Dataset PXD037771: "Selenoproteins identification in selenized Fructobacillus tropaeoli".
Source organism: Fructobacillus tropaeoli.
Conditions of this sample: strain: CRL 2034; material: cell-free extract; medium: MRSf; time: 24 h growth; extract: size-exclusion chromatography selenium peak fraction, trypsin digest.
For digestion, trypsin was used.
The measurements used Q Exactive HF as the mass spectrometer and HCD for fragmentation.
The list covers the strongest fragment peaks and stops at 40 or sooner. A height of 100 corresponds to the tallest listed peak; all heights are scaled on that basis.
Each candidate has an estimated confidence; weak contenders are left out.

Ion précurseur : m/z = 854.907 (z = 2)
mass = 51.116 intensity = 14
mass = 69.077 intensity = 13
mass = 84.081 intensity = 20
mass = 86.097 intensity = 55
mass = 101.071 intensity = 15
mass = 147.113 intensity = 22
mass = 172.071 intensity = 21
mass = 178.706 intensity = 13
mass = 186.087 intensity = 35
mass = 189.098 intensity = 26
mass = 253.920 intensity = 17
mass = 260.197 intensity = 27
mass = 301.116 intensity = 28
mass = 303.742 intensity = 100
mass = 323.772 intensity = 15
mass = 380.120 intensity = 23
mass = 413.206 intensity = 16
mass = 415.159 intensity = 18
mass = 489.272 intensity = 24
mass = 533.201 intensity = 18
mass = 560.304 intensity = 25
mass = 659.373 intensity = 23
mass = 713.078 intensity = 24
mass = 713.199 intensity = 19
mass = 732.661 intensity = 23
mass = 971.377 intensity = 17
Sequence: GGGQDYEETIVANDLK
Confidence: 90%
Elemental formula: C72H113N19O29
Calculated monoisotopic mass: 1707.7952 Da
Share of listed intensity explained: 43%
Backbone bonds with an ion: 7 of 15
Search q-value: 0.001
Species: Fructobacillus tropaeoli
Measured neutral mass: 1707.799 Da
Order not fixed by the main ion series: Q4-D5, Y6-I10, N13-D14
Annotation: immonium L/I = 86.097 | internal-GQD = 301.116 | y2 = 260.197 | y5 = 560.304 | y4 = 489.272 | y6 = 659.373 | y1 = 147.113 | b3 = 172.071 | immonium K-NH3 = 84.081 | b5 = 415.159 | immonium Q = 101.071